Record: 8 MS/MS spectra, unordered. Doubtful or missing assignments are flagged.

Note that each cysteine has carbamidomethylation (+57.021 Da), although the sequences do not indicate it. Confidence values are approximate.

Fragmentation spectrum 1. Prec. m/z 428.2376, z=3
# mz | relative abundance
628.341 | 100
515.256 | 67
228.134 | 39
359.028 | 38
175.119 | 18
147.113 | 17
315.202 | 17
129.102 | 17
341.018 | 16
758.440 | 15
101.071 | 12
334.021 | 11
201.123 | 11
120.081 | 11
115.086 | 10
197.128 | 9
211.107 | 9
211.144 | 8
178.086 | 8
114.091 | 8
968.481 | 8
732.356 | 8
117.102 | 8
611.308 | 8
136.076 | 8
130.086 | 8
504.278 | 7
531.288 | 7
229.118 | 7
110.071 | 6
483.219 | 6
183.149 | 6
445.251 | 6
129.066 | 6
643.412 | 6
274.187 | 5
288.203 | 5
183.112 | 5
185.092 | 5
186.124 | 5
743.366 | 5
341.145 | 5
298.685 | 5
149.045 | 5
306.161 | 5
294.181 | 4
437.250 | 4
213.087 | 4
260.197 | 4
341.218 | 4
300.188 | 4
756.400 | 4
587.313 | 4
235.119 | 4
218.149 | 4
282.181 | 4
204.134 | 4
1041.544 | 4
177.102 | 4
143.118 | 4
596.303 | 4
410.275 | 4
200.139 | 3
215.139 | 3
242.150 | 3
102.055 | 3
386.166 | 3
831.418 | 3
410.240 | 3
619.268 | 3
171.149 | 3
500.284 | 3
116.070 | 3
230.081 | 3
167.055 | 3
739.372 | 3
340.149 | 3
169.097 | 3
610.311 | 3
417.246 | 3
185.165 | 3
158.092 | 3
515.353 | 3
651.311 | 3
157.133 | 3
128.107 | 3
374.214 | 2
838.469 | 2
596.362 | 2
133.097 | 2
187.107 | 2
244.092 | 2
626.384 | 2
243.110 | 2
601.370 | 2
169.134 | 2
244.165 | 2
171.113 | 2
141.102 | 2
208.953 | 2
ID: no reliable match
Observed mass: 1281.691 Da

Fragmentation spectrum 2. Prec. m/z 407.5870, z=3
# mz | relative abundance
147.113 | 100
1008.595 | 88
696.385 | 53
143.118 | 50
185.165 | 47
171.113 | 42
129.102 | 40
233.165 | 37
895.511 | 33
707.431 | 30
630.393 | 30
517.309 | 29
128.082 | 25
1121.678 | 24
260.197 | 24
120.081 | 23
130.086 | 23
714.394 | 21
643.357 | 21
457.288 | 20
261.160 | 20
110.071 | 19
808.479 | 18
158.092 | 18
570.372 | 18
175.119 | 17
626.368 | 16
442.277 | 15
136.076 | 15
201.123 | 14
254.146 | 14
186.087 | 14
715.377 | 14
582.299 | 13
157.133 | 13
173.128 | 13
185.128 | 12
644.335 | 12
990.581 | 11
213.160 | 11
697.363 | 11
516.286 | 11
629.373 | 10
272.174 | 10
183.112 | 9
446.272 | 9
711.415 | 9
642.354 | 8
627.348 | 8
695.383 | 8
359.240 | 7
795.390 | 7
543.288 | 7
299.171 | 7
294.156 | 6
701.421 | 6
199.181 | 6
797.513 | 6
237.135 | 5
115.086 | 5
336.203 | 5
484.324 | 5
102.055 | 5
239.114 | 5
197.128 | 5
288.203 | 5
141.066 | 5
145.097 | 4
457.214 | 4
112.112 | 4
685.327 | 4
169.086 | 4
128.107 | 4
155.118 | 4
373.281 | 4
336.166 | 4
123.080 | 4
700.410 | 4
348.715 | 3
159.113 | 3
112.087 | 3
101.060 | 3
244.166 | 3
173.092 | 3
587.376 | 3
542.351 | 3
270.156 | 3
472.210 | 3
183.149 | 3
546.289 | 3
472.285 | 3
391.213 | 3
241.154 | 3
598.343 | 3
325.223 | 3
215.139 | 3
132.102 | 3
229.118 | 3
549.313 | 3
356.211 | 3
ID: VILSTHLGRPK
P(correct): 99%
Runners-up: none in contention
Modified residues: none
Chemical formula: C55H97N17O14
Share of listed intensity explained: 36%
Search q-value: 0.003
Protein match: Phosphoglycerate kinase (E5LLE7)
Observed mass: 1219.739 Da
Interpreted peaks: {"H immonium": 110.071, "R-17 immonium": 112.087, "y1-18": 129.102, "y1-17": 130.086, "y1": 147.113, "a2": 185.165, "b2": 213.160, "y2": 244.166, "y4": 457.288, "y5": 570.372, "y6": 707.431, "y7": 808.479, "y8": 895.511, "y9-18": 990.581, "y9": 1008.595, "y10": 1121.678}

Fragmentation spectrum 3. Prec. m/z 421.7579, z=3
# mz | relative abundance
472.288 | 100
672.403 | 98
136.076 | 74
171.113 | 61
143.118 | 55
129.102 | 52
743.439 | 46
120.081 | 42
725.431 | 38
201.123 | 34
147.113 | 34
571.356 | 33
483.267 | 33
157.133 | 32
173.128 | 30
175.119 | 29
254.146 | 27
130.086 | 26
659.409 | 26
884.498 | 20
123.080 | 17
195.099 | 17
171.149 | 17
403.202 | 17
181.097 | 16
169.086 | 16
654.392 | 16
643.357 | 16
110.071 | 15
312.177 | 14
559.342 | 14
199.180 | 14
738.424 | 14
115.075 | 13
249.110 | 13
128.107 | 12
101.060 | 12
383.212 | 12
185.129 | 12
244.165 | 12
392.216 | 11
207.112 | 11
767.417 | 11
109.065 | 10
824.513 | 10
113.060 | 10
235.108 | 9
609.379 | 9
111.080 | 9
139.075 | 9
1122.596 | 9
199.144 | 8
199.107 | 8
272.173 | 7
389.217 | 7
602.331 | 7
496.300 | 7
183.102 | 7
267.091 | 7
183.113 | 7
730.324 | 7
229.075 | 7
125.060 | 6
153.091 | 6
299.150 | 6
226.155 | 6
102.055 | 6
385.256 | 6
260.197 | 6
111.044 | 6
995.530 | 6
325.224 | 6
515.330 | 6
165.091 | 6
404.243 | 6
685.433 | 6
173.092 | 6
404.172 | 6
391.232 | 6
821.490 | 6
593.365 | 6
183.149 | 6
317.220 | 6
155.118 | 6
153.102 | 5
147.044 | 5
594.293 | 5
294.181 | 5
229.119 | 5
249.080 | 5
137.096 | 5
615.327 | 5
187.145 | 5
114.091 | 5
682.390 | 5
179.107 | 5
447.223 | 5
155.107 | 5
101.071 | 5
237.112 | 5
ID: none found
Observed mass: 1262.252 Da

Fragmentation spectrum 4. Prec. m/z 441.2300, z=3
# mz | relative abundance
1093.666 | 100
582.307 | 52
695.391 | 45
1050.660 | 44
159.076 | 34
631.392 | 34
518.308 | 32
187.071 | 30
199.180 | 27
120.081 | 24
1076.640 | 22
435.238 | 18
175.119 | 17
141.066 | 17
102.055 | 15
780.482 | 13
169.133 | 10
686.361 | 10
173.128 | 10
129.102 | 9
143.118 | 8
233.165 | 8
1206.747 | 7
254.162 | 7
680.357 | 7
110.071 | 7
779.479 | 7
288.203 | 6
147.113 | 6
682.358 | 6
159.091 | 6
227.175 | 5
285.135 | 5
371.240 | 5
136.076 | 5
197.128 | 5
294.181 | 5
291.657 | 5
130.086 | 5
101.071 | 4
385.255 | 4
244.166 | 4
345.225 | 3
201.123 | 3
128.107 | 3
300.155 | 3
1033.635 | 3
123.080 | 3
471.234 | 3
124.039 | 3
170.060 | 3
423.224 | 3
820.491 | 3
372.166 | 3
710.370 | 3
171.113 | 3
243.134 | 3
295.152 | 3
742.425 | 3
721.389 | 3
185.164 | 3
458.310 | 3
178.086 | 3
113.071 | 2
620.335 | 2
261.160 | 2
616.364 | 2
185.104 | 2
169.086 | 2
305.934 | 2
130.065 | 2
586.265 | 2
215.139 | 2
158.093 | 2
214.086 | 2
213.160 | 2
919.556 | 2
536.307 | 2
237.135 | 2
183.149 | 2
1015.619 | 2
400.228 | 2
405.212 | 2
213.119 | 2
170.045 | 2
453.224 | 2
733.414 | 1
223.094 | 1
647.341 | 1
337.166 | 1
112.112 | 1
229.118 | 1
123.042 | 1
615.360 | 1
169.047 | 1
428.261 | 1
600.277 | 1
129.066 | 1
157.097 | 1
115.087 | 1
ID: not identified
Observed mass: 1320.668 Da

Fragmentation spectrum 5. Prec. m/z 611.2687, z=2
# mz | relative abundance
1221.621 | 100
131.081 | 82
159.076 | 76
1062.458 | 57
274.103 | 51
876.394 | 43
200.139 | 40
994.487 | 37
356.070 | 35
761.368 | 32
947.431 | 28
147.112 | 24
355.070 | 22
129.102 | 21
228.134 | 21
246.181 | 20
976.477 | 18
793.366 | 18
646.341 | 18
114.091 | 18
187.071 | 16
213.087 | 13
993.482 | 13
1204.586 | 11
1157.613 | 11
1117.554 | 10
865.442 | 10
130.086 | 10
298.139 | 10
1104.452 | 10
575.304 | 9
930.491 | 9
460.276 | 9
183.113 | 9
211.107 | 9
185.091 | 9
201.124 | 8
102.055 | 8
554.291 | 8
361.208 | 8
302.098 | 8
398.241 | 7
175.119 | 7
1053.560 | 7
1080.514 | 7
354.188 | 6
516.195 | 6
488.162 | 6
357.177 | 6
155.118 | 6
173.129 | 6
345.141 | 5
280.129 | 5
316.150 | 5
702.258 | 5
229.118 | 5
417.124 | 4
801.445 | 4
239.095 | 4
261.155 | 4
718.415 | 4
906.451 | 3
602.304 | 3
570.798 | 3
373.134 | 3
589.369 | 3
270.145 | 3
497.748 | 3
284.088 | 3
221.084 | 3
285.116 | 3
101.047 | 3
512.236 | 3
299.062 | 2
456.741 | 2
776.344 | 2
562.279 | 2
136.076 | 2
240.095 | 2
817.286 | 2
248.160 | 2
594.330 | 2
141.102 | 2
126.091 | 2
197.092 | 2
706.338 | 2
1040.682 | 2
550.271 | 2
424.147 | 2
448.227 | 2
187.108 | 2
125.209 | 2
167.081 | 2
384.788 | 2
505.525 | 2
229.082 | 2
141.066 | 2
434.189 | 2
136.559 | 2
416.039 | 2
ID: unassigned
Observed mass: 1220.523 Da

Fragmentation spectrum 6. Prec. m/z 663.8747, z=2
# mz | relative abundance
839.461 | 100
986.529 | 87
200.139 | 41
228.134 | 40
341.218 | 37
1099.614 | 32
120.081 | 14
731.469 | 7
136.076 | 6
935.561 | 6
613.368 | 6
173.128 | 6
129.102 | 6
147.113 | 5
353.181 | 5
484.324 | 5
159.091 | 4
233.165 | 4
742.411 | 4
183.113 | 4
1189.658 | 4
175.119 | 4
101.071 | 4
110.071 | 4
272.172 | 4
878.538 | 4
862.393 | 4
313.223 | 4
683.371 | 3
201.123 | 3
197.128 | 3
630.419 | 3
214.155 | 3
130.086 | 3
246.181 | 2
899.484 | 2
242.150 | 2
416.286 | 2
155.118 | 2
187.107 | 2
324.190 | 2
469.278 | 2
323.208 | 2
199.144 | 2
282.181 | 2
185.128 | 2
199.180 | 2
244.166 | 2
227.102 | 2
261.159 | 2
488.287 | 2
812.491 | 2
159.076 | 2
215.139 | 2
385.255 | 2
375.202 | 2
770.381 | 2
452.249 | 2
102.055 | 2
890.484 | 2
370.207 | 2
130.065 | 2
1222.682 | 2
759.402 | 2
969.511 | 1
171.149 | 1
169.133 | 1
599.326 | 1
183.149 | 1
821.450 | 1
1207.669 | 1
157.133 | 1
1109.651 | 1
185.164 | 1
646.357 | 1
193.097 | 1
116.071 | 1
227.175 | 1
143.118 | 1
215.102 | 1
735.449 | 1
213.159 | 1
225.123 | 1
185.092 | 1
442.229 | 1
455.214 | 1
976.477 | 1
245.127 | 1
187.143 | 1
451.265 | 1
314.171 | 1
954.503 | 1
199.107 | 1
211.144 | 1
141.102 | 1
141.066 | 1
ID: unknown
Observed mass: 1325.735 Da

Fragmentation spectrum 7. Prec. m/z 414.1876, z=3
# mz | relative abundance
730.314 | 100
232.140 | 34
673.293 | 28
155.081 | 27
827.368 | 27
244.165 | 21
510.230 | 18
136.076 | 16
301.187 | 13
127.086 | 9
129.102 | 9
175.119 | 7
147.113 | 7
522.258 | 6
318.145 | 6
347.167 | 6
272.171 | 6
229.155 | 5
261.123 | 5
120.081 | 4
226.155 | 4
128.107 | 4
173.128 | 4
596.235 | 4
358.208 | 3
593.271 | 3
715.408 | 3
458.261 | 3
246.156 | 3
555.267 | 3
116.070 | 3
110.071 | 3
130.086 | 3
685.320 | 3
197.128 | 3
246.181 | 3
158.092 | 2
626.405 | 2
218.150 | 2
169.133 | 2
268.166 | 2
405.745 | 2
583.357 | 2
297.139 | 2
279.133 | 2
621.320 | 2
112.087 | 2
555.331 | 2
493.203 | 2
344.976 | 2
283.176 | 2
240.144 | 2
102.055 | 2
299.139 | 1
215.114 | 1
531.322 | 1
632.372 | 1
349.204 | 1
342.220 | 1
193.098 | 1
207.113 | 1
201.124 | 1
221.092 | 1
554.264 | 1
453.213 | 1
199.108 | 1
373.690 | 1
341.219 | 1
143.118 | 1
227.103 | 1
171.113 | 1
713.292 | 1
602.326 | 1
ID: no reliable match
Observed mass: 1239.541 Da

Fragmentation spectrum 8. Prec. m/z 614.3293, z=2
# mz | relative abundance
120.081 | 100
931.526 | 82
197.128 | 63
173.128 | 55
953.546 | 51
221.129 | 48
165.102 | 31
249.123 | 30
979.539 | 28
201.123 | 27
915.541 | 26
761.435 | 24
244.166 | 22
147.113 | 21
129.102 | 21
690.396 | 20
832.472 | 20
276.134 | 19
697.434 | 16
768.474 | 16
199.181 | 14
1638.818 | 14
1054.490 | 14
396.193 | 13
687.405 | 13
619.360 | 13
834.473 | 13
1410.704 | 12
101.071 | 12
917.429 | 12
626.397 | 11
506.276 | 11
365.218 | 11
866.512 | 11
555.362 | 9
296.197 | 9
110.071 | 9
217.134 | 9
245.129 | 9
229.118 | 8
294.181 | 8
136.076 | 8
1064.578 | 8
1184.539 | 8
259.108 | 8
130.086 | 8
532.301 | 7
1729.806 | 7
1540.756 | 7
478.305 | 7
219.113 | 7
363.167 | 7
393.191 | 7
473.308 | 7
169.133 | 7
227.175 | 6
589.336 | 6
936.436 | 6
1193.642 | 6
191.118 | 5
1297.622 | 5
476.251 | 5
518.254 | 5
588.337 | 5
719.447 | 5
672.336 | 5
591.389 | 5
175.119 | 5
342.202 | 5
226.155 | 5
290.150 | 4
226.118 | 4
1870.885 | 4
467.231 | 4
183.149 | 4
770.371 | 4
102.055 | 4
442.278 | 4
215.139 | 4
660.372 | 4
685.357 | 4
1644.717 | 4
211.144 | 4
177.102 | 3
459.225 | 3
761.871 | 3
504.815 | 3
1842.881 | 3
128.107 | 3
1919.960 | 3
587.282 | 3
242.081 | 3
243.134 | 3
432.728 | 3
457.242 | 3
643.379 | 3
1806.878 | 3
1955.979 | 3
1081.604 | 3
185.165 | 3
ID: TFFAAAILAM(+15.99)R
P(correct): 95%
Runners-up: none in contention
Modified residues: oxidation on M10
Chemical formula: C57H90N14O14S
Share of listed intensity explained: 33%
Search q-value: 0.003
Observed mass: 1226.644 Da
Interpreted peaks: {"F immonium": 120.081, "y1": 175.119, "a2": 221.129, "b2": 249.123, "FAA internal": 290.150, "y3": 393.191, "b3": 396.193, "y4-64": 442.278, "b4": 467.231, "y4": 506.276, "y5-64": 555.362, "y5": 619.360, "y6-64": 626.397, "y6": 690.396, "y7-64": 697.434, "y7": 761.435, "y8-64": 768.474, "y8": 832.472, "y9-64": 915.541, "y9": 979.539}

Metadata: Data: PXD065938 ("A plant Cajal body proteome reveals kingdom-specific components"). The sample is from Nicotiana benthamiana. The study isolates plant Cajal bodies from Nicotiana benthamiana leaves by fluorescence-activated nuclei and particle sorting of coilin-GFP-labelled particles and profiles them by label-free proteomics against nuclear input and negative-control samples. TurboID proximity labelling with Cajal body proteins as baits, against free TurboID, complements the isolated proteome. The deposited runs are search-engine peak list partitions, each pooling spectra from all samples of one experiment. Digestion protease: trypsin. Note that fragments of known charge are reported as if singly charged.